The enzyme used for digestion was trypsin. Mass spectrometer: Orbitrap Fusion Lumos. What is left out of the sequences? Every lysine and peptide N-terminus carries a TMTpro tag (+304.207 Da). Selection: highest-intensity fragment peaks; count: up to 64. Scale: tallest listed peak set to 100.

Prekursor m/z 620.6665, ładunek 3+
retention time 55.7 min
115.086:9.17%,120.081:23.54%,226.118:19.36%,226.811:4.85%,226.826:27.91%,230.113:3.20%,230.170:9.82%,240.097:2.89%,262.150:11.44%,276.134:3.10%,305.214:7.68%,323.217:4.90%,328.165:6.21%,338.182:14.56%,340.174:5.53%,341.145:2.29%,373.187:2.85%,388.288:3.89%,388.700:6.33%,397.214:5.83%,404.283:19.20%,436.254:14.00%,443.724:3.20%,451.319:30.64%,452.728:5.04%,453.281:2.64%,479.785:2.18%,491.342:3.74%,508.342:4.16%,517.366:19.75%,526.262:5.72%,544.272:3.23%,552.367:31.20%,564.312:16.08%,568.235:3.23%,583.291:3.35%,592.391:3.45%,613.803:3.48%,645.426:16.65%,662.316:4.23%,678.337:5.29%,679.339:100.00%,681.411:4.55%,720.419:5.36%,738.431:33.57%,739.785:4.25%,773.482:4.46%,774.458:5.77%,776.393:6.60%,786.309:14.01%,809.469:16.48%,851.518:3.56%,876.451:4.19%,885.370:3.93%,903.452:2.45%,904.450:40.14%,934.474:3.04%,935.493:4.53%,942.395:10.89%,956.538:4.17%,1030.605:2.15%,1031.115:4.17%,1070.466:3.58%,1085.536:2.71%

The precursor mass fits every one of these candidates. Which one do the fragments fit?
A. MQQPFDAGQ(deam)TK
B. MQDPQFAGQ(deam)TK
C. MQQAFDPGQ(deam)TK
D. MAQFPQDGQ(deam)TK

B, sequence MQDPQFAGQ(deam)TK. Match counts for b and y ions: 7 for A, 11 for B, 6 for C and 5 for D.

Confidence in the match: 0.99
Fragment matches:
imm(F) 120.081
internal PQ 226.118
internal QF 276.134
tag ion 305.214
internal QDP 341.145
internal PQF 373.187
b1 436.254
y1 451.319
y2 552.367
b2 564.312
b3-NH3 662.316
b3 679.339
y3 681.411
y4-H2O 720.419
y4 738.431
b4 776.393
y5 809.469
a5 876.451
b5 904.450
y6 956.538